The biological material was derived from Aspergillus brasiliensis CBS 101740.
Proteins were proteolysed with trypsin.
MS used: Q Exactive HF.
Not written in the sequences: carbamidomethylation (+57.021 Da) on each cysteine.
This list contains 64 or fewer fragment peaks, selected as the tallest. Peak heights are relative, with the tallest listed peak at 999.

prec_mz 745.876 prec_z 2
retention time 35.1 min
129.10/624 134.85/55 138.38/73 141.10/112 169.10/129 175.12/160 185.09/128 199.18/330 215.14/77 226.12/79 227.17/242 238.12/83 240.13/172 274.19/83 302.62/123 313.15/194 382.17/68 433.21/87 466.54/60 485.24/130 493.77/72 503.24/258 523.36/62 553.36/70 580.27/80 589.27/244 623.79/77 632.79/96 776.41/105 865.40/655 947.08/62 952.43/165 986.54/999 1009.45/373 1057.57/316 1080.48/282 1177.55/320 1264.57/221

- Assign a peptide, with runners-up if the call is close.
  ILSPAGSPEATYER [99%]

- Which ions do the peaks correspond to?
  141.10 internal PA-CO
169.10 internal PA
175.12 y1+
185.09 internal SP
199.18 a2+
226.12 internal PAG
227.17 b2+
313.15 internal SPAG
433.21 y7++
580.27 y11-H2O++
589.27 y11++
623.79 y12-H2O++
632.79 y12++
865.40 y7+
952.43 y8+
1009.45 y9+
1080.48 y10+
1177.55 y11+
1264.57 y12+
Likely also present: SSEKAPLSCLVAAR, charge 2, m/z 744.90; its peaks: b5+ 503.24, y7+ 776.41, y9+ 986.54, y10+ 1057.57